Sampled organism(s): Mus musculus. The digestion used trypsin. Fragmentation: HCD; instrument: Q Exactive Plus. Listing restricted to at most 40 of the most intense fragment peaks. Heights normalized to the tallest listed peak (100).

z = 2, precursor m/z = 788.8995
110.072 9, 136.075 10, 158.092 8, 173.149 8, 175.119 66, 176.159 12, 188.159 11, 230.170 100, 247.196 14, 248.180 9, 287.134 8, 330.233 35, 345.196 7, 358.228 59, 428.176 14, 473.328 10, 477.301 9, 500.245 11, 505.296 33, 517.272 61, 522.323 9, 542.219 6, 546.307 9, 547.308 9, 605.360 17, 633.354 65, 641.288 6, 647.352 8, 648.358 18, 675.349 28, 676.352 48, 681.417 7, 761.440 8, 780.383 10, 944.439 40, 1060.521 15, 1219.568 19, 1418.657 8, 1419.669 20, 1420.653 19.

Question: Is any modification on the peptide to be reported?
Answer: Yes, the following: a TMT 6/10/11-plex tag on the N-terminus.

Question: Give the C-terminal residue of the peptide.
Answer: Arginine (R).

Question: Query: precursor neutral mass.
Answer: Applying (m/z − 1.00728) × 2 yields 1575.784 Da.

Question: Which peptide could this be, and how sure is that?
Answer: (tmt)-QFQPSQDNVER
Confidence: 99%
Could also be: none found

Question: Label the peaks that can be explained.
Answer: 175.119 = y1+, 517.272 = y4+, 944.439 = y8+, 1219.568 = y10+, 358.228 = b1+, 505.296 = b2+, 633.354 = b3+, 1060.521 = b7+, 158.092 = y1-NH3+, 287.134 = y2-NH3+, 500.245 = y4-NH3+, 330.233 = a1+, 477.301 = a2+, 605.360 = a3+, 780.383 = parent-NH3++, 428.176 = internal PSQD, 542.219 = internal PSQDN, 641.288 = internal PSQDNV, 230.170 = cleaved tag

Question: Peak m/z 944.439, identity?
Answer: m/z 944.439 is labelled y8+, which refers to the last 8 residues (PSQDNVER), charge 1+.

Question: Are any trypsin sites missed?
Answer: No missed cleavages.

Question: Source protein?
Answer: RAS protein activator like-3 (Rasal3, Q8C2K5), residues 319 to 329.